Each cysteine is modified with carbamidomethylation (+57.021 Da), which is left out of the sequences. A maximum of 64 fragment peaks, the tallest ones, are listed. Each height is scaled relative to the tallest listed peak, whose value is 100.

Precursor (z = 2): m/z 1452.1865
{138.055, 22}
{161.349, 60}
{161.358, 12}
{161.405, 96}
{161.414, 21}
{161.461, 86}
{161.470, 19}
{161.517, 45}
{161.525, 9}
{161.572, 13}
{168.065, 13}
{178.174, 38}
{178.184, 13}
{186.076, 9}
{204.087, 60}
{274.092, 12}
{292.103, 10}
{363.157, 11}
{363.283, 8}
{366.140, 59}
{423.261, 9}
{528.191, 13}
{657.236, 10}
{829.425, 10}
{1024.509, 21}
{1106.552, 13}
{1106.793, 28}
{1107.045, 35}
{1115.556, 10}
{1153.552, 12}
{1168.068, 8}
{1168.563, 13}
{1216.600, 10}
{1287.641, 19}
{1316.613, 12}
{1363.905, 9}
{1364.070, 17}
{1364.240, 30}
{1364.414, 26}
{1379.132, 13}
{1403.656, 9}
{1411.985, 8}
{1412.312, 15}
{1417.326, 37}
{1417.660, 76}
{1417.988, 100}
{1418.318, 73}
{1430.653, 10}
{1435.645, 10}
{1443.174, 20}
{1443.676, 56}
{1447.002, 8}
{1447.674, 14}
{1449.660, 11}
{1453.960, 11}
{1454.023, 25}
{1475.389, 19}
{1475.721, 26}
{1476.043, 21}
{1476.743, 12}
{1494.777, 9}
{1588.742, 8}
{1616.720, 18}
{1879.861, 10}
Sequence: TKIFNFGTDEYANDATSAQGWYYLK
P(correct): 0.90
Modifications: none; Theoretical neutral mass: 2902.3450 Da; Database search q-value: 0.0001; Precursor neutral mass: 2902.358 Da; Order taken from the database: T1-D9, A12-D14, S17-Q19, G20-Y22, Y23-L24
Fragment annotation: y3 at 423.26 | y6 at 829.43 | b9 at 1024.51 | y9 at 1115.56 | b10 at 1153.55 | y10 at 1216.60 | y11 at 1287.64 | b11 at 1316.61 | b24^2 at 1379.13 | p-H2O^2 at 1443.17 | p-NH3^2 at 1443.68 | b14 at 1616.72 | y16 at 1879.86

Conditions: The digest was prepared with trypsin. Tandem mass spectra were obtained on Orbitrap Fusion Lumos by means of HCD fragmentation.